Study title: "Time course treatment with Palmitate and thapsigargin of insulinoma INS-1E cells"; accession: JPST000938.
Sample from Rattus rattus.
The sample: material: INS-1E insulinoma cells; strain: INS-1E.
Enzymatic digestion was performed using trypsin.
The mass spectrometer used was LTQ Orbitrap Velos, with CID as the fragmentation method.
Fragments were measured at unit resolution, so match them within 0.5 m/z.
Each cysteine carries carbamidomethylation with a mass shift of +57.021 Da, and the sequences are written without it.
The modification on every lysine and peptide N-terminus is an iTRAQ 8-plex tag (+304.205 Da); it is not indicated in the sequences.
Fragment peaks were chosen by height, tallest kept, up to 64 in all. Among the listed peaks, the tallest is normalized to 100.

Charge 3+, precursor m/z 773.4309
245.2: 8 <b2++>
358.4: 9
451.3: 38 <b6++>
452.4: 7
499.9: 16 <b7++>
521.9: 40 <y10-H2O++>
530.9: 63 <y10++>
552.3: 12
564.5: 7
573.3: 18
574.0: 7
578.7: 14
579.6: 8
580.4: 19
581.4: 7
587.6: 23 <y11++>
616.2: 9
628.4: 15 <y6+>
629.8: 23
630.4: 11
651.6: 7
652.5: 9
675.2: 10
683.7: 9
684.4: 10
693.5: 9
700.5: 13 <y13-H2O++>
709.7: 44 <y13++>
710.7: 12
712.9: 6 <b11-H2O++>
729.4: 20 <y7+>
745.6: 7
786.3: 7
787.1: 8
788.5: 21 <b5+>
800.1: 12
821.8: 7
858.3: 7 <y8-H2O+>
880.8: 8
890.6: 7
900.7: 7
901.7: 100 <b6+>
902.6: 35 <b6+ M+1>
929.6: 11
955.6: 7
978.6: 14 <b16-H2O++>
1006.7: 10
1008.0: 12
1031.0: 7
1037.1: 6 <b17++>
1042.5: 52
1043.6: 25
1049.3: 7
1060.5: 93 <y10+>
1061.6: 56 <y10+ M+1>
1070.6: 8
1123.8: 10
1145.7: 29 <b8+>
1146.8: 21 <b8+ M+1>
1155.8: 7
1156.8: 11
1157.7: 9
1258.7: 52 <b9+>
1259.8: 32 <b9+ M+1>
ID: LAADLLPFIPSM(ox)TPGEVAR, probability 90%
Modifications: oxidation on M12
Formula: C98[13C]7H172N25[15N]O30S
Theoretical neutral mass: 2317.2659 Da
Cleavages seen: 9 of 18
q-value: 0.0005
Protein: FAST kinase domain-containing protein 4 (Tbrg4, Q5M9G9)
Position in protein: 314-332
Stretches of unproven order: L1-A2, A3-L5, P10-M12, P14-V17, A18-R19